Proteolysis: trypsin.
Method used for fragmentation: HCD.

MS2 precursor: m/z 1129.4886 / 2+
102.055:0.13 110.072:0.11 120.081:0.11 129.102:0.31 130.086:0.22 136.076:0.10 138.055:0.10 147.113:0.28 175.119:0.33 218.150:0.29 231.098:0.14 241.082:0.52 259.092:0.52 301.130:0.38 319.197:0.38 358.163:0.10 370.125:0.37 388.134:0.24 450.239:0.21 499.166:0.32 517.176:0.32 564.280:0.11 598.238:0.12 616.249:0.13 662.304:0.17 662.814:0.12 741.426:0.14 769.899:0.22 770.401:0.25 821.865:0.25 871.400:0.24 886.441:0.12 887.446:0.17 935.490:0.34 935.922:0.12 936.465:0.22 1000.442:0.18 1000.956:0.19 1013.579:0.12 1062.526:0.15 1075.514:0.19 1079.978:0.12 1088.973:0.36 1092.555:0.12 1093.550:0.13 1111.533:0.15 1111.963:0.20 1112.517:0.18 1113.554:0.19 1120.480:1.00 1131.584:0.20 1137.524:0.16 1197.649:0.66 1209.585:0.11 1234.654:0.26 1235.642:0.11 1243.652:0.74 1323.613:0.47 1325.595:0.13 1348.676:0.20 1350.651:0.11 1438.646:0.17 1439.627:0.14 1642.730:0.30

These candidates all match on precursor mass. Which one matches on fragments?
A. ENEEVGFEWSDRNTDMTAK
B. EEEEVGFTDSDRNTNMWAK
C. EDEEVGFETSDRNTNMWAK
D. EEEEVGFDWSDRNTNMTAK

Option D. Ion matches (b and y): 6 for A, 12 for B, 4 for C and 18 for D.

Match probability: 0.99
Fragment matches: 147.11 = y1, 218.15 = y2, 319.20 = y3, 450.24 = y4, 564.28 = y5, 1137.52 = y10, 1323.61 = y11, 662.30 = y11^2, 1438.65 = y12, 1642.73 = y14, 821.87 = y14^2, 871.40 = y15^2, 935.92 = y16^2, 1000.44 = y17^2, 259.09 = b2, 388.13 = b3, 517.18 = b4, 616.25 = b5, 129.10 = y1-H2O, 130.09 = y1-NH3, 241.08 = b2-H2O, 370.13 = b3-H2O, 499.17 = b4-H2O, 598.24 = b5-H2O, 102.06 = a1, 231.10 = a2, 1120.48 = p-H2O^2, 358.16 = internal EEV, 120.08 = immonium F